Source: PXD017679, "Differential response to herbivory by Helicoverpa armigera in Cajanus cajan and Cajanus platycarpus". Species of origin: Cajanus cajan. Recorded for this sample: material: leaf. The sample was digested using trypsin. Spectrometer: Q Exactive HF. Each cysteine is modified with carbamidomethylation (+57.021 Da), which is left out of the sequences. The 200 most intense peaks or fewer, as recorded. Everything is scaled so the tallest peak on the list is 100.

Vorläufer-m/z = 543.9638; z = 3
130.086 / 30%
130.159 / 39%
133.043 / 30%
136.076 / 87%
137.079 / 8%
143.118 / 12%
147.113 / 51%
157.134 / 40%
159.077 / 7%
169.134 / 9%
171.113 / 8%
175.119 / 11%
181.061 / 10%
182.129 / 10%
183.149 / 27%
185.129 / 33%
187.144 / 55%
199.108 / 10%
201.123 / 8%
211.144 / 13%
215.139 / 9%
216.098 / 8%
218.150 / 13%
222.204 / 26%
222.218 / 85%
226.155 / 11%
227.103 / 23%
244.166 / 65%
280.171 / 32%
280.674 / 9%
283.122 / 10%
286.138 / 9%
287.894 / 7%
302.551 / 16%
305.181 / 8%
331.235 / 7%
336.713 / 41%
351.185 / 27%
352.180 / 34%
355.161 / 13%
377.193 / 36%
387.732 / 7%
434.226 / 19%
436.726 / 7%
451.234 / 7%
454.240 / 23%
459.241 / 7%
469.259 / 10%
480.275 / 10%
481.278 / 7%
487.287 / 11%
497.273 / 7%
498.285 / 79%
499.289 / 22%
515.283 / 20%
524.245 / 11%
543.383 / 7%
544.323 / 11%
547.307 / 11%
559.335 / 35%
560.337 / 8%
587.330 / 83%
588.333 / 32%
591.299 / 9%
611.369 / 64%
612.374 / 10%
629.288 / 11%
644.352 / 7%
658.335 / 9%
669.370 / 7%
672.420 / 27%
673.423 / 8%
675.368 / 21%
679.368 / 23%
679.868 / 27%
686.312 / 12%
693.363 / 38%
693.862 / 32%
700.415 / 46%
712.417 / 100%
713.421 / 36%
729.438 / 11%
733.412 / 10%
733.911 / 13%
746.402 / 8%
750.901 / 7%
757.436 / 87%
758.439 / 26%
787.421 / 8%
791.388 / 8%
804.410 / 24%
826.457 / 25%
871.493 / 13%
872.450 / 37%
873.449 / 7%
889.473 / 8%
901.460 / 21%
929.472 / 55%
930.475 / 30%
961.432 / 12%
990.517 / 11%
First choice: TLKIDGTPEQIESAK (confidence 0.99)
Mods: none
Theoretical neutral mass: 1628.8621 Da
Precursor mass error: +4.6 ppm
Matched intensity: 14%
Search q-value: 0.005
Neutral mass: 1628.870 Da
Annotated peaks: a2 at 187.144, y1 at 147.113, y1-NH3 at 130.086, b8 at 826.457, y7 at 804.410, y8 at 901.460, y6 at 675.368, y4 at 434.226, y2 at 218.150, y5 at 547.307, b9-H2O²⁺ at 469.259, y6-NH3 at 658.335, b2 at 215.139, y3 at 305.181, y2-NH3 at 201.123, y8²⁺ at 451.234